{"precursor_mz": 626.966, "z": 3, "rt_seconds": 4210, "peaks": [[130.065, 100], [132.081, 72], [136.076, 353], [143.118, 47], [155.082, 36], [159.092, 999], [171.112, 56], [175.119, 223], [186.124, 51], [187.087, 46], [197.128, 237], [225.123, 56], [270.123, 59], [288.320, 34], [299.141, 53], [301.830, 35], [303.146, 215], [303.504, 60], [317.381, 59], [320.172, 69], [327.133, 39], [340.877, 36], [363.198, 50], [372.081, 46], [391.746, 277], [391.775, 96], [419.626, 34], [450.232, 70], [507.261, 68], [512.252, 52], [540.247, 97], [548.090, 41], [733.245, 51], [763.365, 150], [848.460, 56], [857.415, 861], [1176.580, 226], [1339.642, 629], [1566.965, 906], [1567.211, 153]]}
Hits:
  [Gln->pyro-Glu]-QLEWYYRPFYSSTR: 0.99
Modifications: cyclisation to pyroglutamate on the N-terminus | Molecular formula: C90H119N21O24 | Monoisotopic mass: 1877.8737 Da | Explained intensity: 62% | Backbone bonds with an ion: 9 of 13 | Residues whose order the peaks leave open: Q1-L2, P8-Y10, S12-T13
Assigned peaks:
mz,ion
136.076,immonium Y
159.092,immonium W
175.119,y1
197.128,a2
225.123,b2
299.141,YY-CO internal
320.172,YR internal
327.133,YY internal
363.198,y3
450.232,y4
507.261,y8^2
512.252,a4
540.247,b4
763.365,y11^2
857.415,y7
1176.580,y9
1339.642,y10

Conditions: The sample analysed here came from Schistosoma mansoni. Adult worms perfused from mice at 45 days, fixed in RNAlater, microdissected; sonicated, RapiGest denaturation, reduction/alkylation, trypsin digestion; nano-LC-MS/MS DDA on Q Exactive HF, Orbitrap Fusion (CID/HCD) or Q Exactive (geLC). Conditions of this sample: material: esophageal fragment; time: adult, 45 days after mouse infection. Proteolysis: trypsin.